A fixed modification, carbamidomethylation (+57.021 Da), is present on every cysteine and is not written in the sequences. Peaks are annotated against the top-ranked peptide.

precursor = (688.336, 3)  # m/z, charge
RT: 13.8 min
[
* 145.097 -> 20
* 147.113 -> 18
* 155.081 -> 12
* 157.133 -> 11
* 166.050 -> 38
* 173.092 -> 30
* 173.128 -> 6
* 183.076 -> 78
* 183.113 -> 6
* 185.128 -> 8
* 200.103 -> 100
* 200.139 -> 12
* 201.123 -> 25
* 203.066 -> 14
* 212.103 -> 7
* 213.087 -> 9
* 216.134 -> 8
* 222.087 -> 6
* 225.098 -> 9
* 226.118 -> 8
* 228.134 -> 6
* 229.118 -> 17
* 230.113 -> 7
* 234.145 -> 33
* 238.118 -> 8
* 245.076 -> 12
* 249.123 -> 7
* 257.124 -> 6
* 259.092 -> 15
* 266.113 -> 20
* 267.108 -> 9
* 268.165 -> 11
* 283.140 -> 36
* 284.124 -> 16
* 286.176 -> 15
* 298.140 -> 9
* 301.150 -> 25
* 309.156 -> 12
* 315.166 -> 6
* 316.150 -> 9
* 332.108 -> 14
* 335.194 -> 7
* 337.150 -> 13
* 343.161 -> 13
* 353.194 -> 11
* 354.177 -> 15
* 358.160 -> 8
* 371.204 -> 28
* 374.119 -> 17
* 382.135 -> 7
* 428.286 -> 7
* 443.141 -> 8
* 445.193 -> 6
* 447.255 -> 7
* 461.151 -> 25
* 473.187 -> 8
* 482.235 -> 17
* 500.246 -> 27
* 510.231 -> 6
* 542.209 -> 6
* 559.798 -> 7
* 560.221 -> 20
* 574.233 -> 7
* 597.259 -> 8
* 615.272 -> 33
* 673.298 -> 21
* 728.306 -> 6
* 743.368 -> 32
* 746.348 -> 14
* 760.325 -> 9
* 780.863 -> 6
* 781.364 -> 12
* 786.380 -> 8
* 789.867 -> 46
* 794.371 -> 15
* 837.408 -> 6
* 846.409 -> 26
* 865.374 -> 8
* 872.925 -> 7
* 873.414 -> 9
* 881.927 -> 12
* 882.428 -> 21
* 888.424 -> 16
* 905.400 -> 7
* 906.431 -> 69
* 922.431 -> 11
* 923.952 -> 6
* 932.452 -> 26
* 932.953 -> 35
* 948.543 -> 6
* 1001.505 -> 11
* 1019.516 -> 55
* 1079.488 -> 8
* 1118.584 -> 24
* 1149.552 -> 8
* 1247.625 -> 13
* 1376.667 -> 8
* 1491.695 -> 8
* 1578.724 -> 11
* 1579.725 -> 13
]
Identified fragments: y1 +K (147.113); y2 +S (234.145); y3 +H (371.204); y4 +E (500.246); y5 +D (615.272); y6 +K (743.368); y7 +Y (906.431); y8 +I (1019.516); y9 +V (1118.584); y9²⁺ (559.798); y10 +E (1247.625); y11 +E (1376.667); y12 +D (1491.695); y12²⁺ (746.348); y13 +S (1578.724); y13²⁺ (789.867); y14²⁺ +L (846.409); y15²⁺ +A (881.927); y16²⁺ +T (932.452); b2 +AQ (200.103); b3 +T (301.150); y2-H2O (216.134); y3-H2O (353.194); y4-H2O (482.235); y5-H2O (597.259); y7-H2O (888.424); y8-H2O (1001.505); y13-H2O²⁺ (780.863); y14-H2O²⁺ (837.408); y15-H2O²⁺ (872.925); y15-NH3²⁺ (873.414); b2-NH3 (183.076); b3-H2O (283.140); b3-NH3 (284.124); b4-H2O (354.177); int(TA-CO) (145.097); int(TA-H2O) (155.081); int(AL-CO) (157.133); int(TA) (173.092); int(LS-CO) (173.128); int(LS-H2O) (183.113); int(AL) (185.128); int(LS) (201.123); int(SD) (203.066); int(QT-H2O) (212.103); int(HS) (225.098); int(EV) (229.118); int(QT) (230.113); int(DE) (245.076); int(EE) (259.092); int(EH) (267.108); int(TAL-H2O) (268.165); int(TAL) (286.176); int(LSD-H2O) (298.140); int(LSD) (316.150); int(SDE) (332.108); int(EEV) (358.160); int(DEE) (374.119); int(DEH) (382.135); int(LSDE) (445.193); int(SDEE) (461.151); int(DEEV) (473.187); int(KDEH) (510.231); y15²⁺ M+1 (882.428); y16²⁺ M+1 (932.953); y13 M+1 (1579.725)
Possible sequences: {"AQTALSDEEVIYKDEHSK": "very high, 99%"}
PTMs: none
Chemical formula: C88H139N23O34
Monoisotopic mass: 2061.9855 Da
Explained intensity: 78%
Backbone bonds with an ion: 16 of 17
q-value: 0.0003
Neutral mass: 2061.986 Da

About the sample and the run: The proteins had been digested by trypsin. Instrument used: Q Exactive. Fragmentation used: HCD.